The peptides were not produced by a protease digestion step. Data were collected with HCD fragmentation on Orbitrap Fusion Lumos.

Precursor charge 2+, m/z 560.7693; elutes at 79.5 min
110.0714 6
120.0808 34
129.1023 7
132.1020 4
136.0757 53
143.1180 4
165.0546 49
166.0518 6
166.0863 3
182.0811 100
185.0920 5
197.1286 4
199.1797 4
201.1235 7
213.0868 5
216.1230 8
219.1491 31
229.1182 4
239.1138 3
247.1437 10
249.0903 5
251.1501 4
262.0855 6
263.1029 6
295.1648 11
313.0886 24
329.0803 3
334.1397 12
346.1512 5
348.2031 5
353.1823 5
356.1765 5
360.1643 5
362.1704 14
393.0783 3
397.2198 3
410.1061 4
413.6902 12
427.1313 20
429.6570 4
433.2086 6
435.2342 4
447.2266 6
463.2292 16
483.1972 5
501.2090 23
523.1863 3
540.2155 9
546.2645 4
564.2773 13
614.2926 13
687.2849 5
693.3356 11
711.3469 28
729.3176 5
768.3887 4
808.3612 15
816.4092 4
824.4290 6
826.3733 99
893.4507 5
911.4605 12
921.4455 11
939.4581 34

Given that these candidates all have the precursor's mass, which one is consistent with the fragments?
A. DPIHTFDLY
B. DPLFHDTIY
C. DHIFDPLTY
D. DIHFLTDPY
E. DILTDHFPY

Selected: A, DPIHTFDLY. b and y ions matched: 10 for A, 6 for B, 2 for C, 3 for D and 3 for E.

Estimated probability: 0.99
Ion assignments: 110.0714 = imm(H); 120.0808 = imm(F); 136.0757 = imm(Y); 182.0811 = y1; 185.0920 = a2; 201.1235 = internal DL-28; 213.0868 = b2; 229.1182 = internal DL; 239.1138 = internal HT; 251.1501 = internal IH; 263.1029 = internal FD; 295.1648 = y2; 348.2031 = internal PIH; 356.1765 = b6^2; 413.6902 = b7^2; 435.2342 = a4; 463.2292 = b4; 501.2090 = internal HTFD; 546.2645 = b5-18; 564.2773 = b5; 693.3356 = b6-18; 711.3469 = b6; 808.3612 = b7-18; 826.3733 = b7; 911.4605 = a8; 921.4455 = b8-18; 939.4581 = b8